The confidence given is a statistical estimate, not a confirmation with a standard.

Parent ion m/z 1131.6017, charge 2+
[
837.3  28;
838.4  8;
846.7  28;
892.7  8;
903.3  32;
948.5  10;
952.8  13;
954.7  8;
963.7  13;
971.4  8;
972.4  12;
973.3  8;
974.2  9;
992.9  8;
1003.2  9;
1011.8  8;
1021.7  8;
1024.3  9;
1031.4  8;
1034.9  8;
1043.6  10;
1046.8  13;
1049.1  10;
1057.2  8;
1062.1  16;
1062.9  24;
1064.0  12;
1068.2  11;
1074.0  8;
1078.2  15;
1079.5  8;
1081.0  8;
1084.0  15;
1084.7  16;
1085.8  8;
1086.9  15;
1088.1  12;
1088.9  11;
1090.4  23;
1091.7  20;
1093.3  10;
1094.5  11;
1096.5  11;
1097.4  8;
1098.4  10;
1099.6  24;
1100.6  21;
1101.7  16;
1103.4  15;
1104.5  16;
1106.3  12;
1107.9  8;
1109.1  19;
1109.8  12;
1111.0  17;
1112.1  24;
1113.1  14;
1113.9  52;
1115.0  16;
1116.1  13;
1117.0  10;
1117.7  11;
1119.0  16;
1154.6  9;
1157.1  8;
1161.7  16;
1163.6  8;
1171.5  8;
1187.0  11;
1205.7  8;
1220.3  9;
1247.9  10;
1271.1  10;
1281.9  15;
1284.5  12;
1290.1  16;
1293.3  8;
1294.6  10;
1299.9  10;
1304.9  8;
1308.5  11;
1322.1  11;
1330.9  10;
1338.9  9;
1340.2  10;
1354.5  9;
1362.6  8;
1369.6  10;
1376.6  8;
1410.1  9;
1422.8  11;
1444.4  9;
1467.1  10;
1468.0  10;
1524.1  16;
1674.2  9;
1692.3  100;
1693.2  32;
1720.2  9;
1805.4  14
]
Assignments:
892.7 y8
963.7 y9 +A
1062.9 y10 +V
1161.7 y11 +V
1410.1 y13 +TF
1524.1 y15 +GG
1692.3 y17 +PA
903.3 y18 2+ +L
954.7 b11
1299.9 b14 +FVV
1281.9 b14-H2O
1467.1 y14 or b16-H2O
1064.0 y10 isotope
1693.2 y17 isotope
Assignment: ATSVVLPAGGTFVVANSLTESNK
Certainty: very strong
Runners-up: none close
PTMs: none | Mass error: -0.7 ppm | Intensity explained: 22% | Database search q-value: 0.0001

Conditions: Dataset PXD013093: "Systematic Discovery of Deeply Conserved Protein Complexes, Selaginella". The biological material was derived from Selaginella moellendorffii. Sample details: run type: fraction series; material: green tissue; extract: native protein extract, size exclusion chromatography; fraction: SEC fraction 20. The proteins were cleaved with trypsin. The measurements were made on Orbitrap Fusion Lumos. Low-resolution MS/MS; allow 0.5 m/z on fragment masses.